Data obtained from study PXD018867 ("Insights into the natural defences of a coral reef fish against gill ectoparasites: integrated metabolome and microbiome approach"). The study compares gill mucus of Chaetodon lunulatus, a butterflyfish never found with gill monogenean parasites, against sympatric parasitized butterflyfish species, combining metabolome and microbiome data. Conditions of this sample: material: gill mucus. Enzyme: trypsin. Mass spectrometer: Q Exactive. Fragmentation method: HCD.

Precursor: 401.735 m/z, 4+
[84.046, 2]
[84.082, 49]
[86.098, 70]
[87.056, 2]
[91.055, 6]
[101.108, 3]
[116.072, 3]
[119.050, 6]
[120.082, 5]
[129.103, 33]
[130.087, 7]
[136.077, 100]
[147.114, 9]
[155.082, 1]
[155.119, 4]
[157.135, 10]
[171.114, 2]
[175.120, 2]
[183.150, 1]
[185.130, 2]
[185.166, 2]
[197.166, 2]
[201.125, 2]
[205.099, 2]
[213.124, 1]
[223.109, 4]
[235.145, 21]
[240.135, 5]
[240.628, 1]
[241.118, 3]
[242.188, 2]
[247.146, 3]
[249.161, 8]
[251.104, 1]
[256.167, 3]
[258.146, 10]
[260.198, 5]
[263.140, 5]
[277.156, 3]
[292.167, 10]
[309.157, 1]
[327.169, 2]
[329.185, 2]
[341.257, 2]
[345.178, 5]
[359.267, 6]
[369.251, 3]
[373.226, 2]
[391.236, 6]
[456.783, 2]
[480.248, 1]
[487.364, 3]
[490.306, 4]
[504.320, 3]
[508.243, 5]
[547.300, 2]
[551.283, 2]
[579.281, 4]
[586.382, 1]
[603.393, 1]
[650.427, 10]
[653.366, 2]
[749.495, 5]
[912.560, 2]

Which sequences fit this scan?
KESYAIYVYKVLK
Probability: 99%

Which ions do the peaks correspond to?
Y immonium 136.077 | L/I immonium 86.098 | K-NH3 immonium 84.082 | y1-H2O 129.103 | internal YV-CO 235.145 | y5 650.427 | internal YK 292.167 | internal AI-CO 157.135 | b2 258.146 | y1 147.114 | internal IY-CO 249.161 | y1-NH3 130.087 | internal VYK 391.236 | y3 359.267 | b4 508.243 | y2 260.198 | b2-H2O 240.135 | y6 749.495 | internal YV 263.140 | b3 345.178 | internal VYKV 490.306 | internal SY-CO 223.109 | b5 579.281 | y4 487.364 | internal IY 277.156 | b2-NH3 241.118 | internal YKVL 504.320 | a1 101.108 | internal AI 185.130 | E-H2O immonium 84.046 | y3-H2O 341.257 | y7++ 456.783 | y7 912.560 | a5 551.283 | y2-H2O 242.188 | b3-H2O 327.169 | internal SY 251.104 | a4 480.248

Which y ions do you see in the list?
y1, y2, y3, y4, y5, y6 and y7.